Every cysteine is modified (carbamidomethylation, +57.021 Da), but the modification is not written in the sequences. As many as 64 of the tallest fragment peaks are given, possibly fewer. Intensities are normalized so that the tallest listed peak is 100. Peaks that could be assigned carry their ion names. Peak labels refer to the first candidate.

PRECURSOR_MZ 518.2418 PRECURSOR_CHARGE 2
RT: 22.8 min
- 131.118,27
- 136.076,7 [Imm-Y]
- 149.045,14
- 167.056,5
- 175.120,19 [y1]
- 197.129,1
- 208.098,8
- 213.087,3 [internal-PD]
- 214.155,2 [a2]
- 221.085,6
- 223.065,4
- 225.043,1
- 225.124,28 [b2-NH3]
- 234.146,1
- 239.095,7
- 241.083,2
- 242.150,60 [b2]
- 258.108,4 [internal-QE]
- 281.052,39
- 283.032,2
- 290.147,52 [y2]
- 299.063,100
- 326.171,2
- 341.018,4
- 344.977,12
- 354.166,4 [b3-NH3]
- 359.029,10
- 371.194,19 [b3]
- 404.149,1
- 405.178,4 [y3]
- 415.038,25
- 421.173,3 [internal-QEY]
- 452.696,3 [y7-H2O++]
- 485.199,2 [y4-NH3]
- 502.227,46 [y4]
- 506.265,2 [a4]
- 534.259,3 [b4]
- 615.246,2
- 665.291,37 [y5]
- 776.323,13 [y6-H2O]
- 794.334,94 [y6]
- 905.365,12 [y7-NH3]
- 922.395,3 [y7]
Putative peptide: LQEYPDDR
Certainty: almost certain
Next best: nothing close
Modified residues: none | Calculated mass: 1034.4669 Da | Bonds covered: 7 of 7 | Protein: Disabled homolog 2-interacting protein (DAB2IP, Q5VWQ8) | Location: 539-546 | Precursor neutral mass: 1034.469 Da | Residues the ladder does not order: none

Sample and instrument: The sample was obtained from Homo sapiens. Fragmented by HCD.